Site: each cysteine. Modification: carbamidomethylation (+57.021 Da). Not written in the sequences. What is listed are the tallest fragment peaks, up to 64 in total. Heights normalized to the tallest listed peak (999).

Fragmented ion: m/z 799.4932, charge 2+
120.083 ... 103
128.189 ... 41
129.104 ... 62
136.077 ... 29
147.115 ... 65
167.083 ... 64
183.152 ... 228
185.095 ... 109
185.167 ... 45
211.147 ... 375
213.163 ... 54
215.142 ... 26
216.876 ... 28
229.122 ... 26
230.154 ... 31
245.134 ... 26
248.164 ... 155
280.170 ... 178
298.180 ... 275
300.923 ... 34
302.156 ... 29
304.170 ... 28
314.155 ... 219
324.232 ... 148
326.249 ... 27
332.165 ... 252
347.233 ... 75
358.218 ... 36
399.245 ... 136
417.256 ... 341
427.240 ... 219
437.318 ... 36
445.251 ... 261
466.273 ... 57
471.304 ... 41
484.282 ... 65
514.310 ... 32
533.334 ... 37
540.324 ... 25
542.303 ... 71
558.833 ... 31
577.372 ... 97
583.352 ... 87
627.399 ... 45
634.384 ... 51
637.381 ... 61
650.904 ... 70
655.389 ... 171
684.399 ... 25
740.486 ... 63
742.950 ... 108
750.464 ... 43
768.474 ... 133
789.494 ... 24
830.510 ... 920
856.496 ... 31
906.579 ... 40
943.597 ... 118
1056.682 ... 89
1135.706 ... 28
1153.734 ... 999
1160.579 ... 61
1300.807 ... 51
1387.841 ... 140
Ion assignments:
147.115 → y1 +K
248.164 → y2 +T
347.233 → y3 +V
533.334 → y5 +SV
634.384 → y6 +T
830.510 → y8 +PV
943.597 → y9 +I
1056.682 → y10 +L
1153.734 → y11 +P
577.372 → y11²⁺
1300.807 → y12 +F
650.904 → y12²⁺
1387.841 → y13 +S
742.950 → y14²⁺ +P
211.147 → b2 +LP
298.180 → b3 +S
445.251 → b4 +F
542.303 → b5 +P
655.389 → b6 +L
768.474 → b7 +I
129.104 → y1-H2O
230.154 → y2-H2O
280.170 → b3-H2O
427.240 → b4-H2O
637.381 → b6-H2O
750.464 → b7-H2O
183.152 → a2
417.256 → a4
514.310 → a5
627.399 → a6
740.486 → a7
167.083 → int PS-H2O
185.095 → int PS
245.134 → int FP
314.155 → int PSF-H2O
324.232 → int PLI
332.165 → int PSF
358.218 → int FPL
471.304 → int FPLI
484.282 → int PVTSV
583.352 → int PVTSVV
120.083 → immonium F
Matches:
1. LPSFPLIPVTSVVTK	near certain, 99%
Mods: none
Chemical formula: C77H128N16O20
Calculated mass: 1596.9491 Da
Mass error: +14.2 ppm
Share of listed intensity explained: 89%
Bond coverage: 12 of 14
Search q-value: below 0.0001

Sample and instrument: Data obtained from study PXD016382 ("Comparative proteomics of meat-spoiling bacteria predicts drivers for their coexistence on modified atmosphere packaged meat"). Experimental condition: material: bacterial cells; medium: meat simulation medium; time: exponential growth phase. The protease used was trypsin. Setup: Q Exactive HF-X, HCD.